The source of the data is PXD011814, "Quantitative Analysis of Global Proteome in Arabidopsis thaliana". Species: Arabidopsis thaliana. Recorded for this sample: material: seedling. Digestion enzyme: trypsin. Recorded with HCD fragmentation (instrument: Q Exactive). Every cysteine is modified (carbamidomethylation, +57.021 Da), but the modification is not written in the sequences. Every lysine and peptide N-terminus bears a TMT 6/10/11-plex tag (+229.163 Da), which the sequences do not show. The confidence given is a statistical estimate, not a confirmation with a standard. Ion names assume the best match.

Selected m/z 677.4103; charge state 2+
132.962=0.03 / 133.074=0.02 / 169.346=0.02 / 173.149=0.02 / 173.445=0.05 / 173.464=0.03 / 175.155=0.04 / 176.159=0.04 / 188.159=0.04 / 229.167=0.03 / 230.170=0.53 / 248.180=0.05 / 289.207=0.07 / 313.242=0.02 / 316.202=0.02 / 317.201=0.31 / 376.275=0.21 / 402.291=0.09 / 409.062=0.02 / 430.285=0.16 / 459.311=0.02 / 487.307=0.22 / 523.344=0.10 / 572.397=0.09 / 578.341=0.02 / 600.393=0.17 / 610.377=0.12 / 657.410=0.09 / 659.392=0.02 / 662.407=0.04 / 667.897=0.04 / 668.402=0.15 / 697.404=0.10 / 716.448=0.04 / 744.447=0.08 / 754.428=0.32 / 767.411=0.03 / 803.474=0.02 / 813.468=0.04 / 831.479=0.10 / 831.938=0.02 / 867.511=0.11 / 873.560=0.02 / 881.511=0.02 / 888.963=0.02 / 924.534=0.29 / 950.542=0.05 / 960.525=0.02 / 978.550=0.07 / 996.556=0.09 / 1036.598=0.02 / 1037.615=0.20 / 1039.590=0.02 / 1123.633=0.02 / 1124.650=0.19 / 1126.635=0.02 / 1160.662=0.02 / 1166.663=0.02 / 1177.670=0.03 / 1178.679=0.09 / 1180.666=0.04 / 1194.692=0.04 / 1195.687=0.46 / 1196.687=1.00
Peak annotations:
230.170,whole tag
289.207,a1
317.201,b1
376.275,y1
402.291,a2
430.285,b2
459.311,a3
487.307,b3
523.344,y2
572.397,a4
600.393,b4
610.377,y3
657.410,b5
668.402,prec-H2O 2+
697.404,y4
716.448,a6
744.447,b6
754.428,y5
813.468,b7-H2O
831.479,b7
867.511,y6
924.534,y7
960.525,b8-H2O
978.550,b8
1037.615,y8
Top candidate: SLGLGSSFK (secure, 99%)
Mods: only the fixed ones
Theoretical neutral mass: 1352.8069 Da
Backbone bonds with an ion: 8 of 8
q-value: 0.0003
Residues the ladder does not order: none